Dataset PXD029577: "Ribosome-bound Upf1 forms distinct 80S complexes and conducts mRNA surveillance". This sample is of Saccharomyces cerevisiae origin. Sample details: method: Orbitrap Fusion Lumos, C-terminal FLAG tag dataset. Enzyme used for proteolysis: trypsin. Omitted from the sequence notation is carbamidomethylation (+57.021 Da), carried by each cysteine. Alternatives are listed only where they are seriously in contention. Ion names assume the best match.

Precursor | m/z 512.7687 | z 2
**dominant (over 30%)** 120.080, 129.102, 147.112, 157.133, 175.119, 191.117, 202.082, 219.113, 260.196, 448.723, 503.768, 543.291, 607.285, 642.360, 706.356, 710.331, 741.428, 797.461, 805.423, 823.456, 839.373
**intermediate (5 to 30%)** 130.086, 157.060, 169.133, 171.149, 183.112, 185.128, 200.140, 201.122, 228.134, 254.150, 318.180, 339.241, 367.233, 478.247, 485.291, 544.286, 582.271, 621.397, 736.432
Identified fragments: F immonium at 120.08 | y7 at 823.46 | y1 at 147.11 | y2 at 260.20 | y1-H2O at 129.10 | b2 at 202.08 | precursor-H2O++ at 503.77 | y6 at 736.43 | y5 at 621.40 | y1-NH3 at 130.09
Putative peptide: SNSDTFLLK [0.99]
PTMs: none
Theoretical neutral mass: 1023.5237 Da
Precursor mass error: -0.8 ppm
Protein: ATP-dependent RNA helicase MAK5 (MAK5, P38112)
Organism: Saccharomyces cerevisiae
Neutral mass: 1023.523 Da
Residues whose order the peaks leave open: S1-N2, T5-L7